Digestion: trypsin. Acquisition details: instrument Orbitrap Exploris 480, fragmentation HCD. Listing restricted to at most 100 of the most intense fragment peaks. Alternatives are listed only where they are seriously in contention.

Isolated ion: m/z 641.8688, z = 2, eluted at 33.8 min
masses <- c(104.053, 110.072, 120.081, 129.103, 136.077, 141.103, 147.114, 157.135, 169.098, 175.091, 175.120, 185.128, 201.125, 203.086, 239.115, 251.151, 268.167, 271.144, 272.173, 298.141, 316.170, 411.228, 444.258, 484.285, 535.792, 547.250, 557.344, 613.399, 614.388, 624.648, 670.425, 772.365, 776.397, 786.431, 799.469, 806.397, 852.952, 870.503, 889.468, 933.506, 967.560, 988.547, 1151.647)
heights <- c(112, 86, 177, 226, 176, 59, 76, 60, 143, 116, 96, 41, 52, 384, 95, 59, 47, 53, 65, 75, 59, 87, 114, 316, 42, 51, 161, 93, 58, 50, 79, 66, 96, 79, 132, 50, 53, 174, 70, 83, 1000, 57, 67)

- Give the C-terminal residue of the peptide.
  Arginine, R.

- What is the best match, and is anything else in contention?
    MAIPAEILTAPR 0.99

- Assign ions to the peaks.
  175.120  y1
272.173  y2
444.258  y4
557.344  y5
670.425  y6
799.469  y7
870.503  y8
967.560  y9
484.285  y9 2+
203.086  b2
316.170  b3
175.091  a2
141.103  PA-CO internal
157.135  AI-CO internal
169.098  PA internal
185.128  AI internal
298.141  PAE internal
411.228  IPAE internal
104.053  M immonium

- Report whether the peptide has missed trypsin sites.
  The peptide contains none.

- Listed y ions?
  y1, y2, y4, y5, y6, y7, y8 and y9.

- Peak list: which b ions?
  b2 and b3.